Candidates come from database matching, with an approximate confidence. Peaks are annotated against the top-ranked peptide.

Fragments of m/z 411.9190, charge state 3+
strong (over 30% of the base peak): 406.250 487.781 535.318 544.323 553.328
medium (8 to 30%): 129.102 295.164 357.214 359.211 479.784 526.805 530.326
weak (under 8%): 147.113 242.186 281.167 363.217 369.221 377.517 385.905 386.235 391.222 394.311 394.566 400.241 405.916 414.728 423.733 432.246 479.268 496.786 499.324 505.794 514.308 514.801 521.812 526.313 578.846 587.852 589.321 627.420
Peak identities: 147.113 = y1; 589.321 = b4; 295.164 = b4++; 359.211 = b5++; 423.733 = b6++; 487.781 = b7++; 544.323 = b8++; 129.102 = y1-H2O; 242.186 = y2-H2O; 499.324 = y4-H2O; 627.420 = y5-H2O; 414.728 = b6-H2O++; 479.268 = b7-NH3++; 535.318 = b8-H2O++; 405.916 = parent-H2O+++
Top hit: RRFEKEKLK
Match confidence: 99%
Modified residues: none
Explained intensity: 57%
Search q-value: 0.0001
Protein: Integrin beta-2 (ITGB2, P05107)
Protein's organism: Homo sapiens

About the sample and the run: The sample was sourced from Homo sapiens. Immunopeptidome study searching for HLA class I ligands derived from upstream open reading frames (uORFs) in malignant and benign tissues to find tumor-associated antigens. This deposit holds only benign CD34-enriched hematopoietic progenitor cells from five donors, each measured in 3 to 5 technical replicate injections. Sample conditions: material: CD34-enriched hematopoietic progenitor cells from mobilized blood; clinical group: benign (no hematological malignancy); extract: HLA class I peptides (W6/32 immunoaffinity); method: nano-LC-MS/MS, Orbitrap Fusion Lumos, CID, positive. The spectra come from peptides that were not subjected to protease digestion. Dissociation method: CID.